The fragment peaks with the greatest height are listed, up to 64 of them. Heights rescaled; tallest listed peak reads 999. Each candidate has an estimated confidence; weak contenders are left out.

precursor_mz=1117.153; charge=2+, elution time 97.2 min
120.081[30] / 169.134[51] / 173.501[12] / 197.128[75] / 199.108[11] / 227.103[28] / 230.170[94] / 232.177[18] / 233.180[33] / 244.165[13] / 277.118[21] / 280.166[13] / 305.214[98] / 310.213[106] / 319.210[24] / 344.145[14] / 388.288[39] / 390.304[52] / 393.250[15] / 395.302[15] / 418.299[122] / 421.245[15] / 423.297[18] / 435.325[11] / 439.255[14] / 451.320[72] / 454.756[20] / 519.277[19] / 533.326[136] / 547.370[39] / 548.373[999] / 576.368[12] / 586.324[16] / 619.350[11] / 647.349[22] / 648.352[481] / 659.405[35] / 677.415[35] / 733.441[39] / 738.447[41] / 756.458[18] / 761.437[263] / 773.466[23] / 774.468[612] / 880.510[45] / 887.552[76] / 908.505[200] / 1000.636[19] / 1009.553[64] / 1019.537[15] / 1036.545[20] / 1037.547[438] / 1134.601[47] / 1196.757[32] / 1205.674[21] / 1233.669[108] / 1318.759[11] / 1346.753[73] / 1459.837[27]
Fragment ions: y1 +K(+304.21) 451.320, y2 +P 548.373, y3 +E 677.415, y4 +P 774.468, y5 +I 887.552, y6 +L 1000.636, y8 +PV 1196.757, b1 +(+304.21)-L 418.299, b2 +D 533.326, b3 +D 648.352, b4 +I 761.437, b5 +F 908.505, b6 +E 1037.547, b7 +P 1134.601, b8 +V 1233.669, b9 +L 1346.753, b10 +I 1459.837, y3-H2O 659.405, y4-H2O 756.458, b6-H2O 1019.537, a1 390.304, a4 733.441, a5 880.510, a6 1009.553, a8 1205.674, a9 1318.759, int(PV-CO) 169.134, int(PV) 197.128, int(EP-CO) 199.108, int(EP) 227.103, int(FE) 277.118, int(PVL) 310.213, int(DDI) 344.145, int(PVLI) 423.297, int(EPVL) 439.255, F immonium 120.081, cleaved tag 305.214
Top hit: (+304.21)-LDDIFEPVLIPEPK(+304.21) (0.99)
PTMs: a TMTpro tag on the N-terminus and a TMTpro tag on K14
Elemental formula: C93[13C]14H171N17[15N]4O29
Theoretical neutral mass: 2232.2903 Da
Backbone bonds with an ion: 13 of 13
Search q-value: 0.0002
Organism: Rattus norvegicus
Neutral mass: 2232.291 Da
Order not shown by the fragments: none

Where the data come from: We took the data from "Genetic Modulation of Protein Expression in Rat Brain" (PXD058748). Sample organism: Rattus norvegicus. Sample details: material: whole brain. Proteolysis: trypsin. The instrument was Orbitrap Fusion, and the fragmentation method was HCD.